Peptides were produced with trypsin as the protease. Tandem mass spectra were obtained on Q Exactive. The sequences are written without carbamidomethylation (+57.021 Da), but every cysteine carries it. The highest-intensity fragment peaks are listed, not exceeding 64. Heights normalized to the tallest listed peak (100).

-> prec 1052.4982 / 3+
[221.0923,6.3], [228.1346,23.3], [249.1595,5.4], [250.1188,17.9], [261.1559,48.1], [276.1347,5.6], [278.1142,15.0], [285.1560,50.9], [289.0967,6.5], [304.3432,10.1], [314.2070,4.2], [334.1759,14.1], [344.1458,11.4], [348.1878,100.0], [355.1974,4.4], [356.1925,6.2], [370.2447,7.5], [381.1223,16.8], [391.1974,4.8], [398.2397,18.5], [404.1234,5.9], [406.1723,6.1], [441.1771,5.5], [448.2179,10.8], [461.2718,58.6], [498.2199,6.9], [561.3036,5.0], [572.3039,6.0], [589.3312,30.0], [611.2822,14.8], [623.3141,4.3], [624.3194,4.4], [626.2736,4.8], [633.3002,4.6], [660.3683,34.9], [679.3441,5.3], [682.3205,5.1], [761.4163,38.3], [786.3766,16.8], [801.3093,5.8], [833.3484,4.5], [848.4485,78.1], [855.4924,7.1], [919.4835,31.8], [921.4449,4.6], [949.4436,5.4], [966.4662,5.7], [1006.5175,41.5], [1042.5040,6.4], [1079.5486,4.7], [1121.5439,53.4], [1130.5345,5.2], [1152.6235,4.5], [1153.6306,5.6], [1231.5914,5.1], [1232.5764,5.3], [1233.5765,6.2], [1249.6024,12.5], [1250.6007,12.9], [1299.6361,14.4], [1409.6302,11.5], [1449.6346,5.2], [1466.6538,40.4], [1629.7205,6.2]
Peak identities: 221.0923 [int(GY)], 228.1346 [int(NL)], 250.1188 [int(NY-CO)], 261.1559 [y3], 278.1142 [int(NY)], 285.1560 [b3], 289.0967 [int(CQ)], 334.1759 [int(YLG)], 348.1878 [y4], 356.1925 [int(NLQ)], 370.2447 [a4], 381.1223 [int(YGC)], 391.1974 [int(YLN)], 398.2397 [b4], 404.1234 [int(CQD)], 406.1723 [int(QNY)], 441.1771 [int(NYY)], 448.2179 [int(GYLN)], 461.2718 [y5], 572.3039 [y6-NH3], 589.3312 [y6], 623.3141 [b6-NH3], 660.3683 [y7], 761.4163 [y8], 786.3766 [b7-NH3], 848.4485 [y9], 919.4835 [y10], 949.4436 [b8-NH3], 966.4662 [b8], 1006.5175 [y11], 1079.5486 [b9], 1121.5439 [y12], 1231.5914 [y13-H2O], 1232.5764 [y13-NH3], 1233.5765 [y13-NH3+i], 1249.6024 [y13], 1250.6007 [y13+i], 1299.6361 [b11], 1409.6302 [y14], 1449.6346 [y15-NH3], 1466.6538 [y15], 1629.7205 [y16]
Putative peptide: AVNLQNYYLGYLNYGCQDSASTAQLSGGK, probability 99%
Mods: only the fixed ones | Calculated monoisotopic mass: 3154.4666 Da | Matched intensity: 87% | Backbone bonds with an ion: 19 of 28 | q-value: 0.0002